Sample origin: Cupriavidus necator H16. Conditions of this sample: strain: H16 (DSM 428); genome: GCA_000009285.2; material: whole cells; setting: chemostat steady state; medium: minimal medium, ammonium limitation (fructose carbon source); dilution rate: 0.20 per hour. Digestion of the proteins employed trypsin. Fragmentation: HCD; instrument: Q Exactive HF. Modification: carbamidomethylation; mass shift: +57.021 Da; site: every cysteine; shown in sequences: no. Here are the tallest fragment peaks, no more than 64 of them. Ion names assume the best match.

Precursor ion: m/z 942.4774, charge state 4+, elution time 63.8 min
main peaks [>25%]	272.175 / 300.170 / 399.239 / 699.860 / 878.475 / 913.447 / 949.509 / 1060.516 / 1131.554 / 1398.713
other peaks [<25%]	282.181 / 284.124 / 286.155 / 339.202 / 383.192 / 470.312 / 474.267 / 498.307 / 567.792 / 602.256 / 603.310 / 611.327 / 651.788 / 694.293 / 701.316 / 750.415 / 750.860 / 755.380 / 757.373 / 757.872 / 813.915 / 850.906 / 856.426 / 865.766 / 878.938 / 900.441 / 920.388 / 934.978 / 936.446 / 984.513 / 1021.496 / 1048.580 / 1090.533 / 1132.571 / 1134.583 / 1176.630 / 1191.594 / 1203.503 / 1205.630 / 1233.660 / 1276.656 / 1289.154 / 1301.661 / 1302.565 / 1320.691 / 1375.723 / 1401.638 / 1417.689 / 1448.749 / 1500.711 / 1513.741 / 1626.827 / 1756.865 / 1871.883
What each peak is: 272.175 (a2+), 284.124 (internal DAP), 286.155 (internal WV), 300.170 (b2+), 339.202 (internal PGLA), 383.192 (internal PDAV), 399.239 (b3+), 470.312 (a4+), 474.267 (y4+), 498.307 (b4+), 611.327 (y5+), 694.293 (internal PSWHDA), 699.860 (y14++), 755.380 (y7+), 757.373 (y15++), 757.872 (b13++), 813.915 (y16++), 850.906 (b15++), 856.426 (y8+), 900.441 (b16++), 913.447 (y9+), 934.978 (y18++), 984.513 (y19++), 1060.516 (y10+), 1090.533 (y31+++), 1131.554 (y11+), 1191.594 (b10+), 1301.661 (y13+), 1398.713 (y14+), 1417.689 (b12+), 1513.741 (y15+), 1626.827 (y16+)
Leading candidate: IWVVPSWHDAPEPDAVVLELDPGLAFGTGSHPTTR
Assignment confidence: very high
Mods: none; Calculated monoisotopic mass: 3765.8791 Da; Precursor error: +0.4 ppm; Bond coverage: 20 of 34; Source protein: Ribosomal protein L11 methyltransferase (prmA, Q0K6X3); Species: Cupriavidus necator; Stretches of unproven order: I1-W2, P5-A10, P11-E12, D14-A15, L18-E19, G23-L24, G29-S30, P32-R35
Looks chimeric with: GQHLVEEDLLAAVQSGQVAGATLDVFR/3 at m/z 941.83, with 750.415 (y6+), 878.475 (y8+), 949.509 (y9+), 1021.496 (b9+), 1048.580 (y10+), 1134.583 (b10+), 1176.630 (y11+), 1233.660 (y12+), 1276.656 (b12+), 1320.691 (y13+), 1375.723 (b13+), 1448.749 (y14+)